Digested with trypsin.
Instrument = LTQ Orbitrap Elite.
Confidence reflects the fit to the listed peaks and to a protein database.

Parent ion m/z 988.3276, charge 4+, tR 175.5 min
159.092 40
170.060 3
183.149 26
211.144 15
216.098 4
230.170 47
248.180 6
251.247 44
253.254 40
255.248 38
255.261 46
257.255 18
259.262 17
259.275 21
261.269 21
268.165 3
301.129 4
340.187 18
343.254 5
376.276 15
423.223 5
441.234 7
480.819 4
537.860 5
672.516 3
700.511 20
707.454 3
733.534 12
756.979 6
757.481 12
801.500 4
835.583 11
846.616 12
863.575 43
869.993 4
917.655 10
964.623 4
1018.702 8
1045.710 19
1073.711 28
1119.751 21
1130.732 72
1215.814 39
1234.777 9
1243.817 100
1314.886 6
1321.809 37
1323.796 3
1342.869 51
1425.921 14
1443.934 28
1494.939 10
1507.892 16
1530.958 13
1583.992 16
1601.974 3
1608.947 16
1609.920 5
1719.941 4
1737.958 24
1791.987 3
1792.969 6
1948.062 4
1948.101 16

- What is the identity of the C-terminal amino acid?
  Lysine, symbol K.

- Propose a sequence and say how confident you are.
  [+229.1629]-LK[+229.1629]YPIGLVTSAWGGTPIETWSDTTALK[+229.1629]K[+229.1629]
Match confidence: 99%

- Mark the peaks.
  376.276  y1+
733.534  y2+
846.616  y3+
917.655  y4+
1018.702  y5+
1119.751  y6+
1234.777  y7+
1321.809  y8+
1507.892  y9+
1608.947  y10+
1948.101  y13+
343.254  b1+
700.511  b2+
863.575  b3+
480.819  b4++
1073.711  b5+
1130.732  b6+
1243.817  b7+
1443.934  b9+
1530.958  b10+
801.500  b11++
1425.921  b9-H2O+
756.979  b10-H2O++
1583.992  b11-H2O+
672.516  a2+
835.583  a3+
1045.710  a5+
183.149  int(PI-CO)
211.144  int(PI)
216.098  int(GGT)
268.165  int(PIG)
301.129  int(WGG)
340.187  int(PIE)
441.234  int(TPIE)
159.092  Imm-W
230.170  whole tag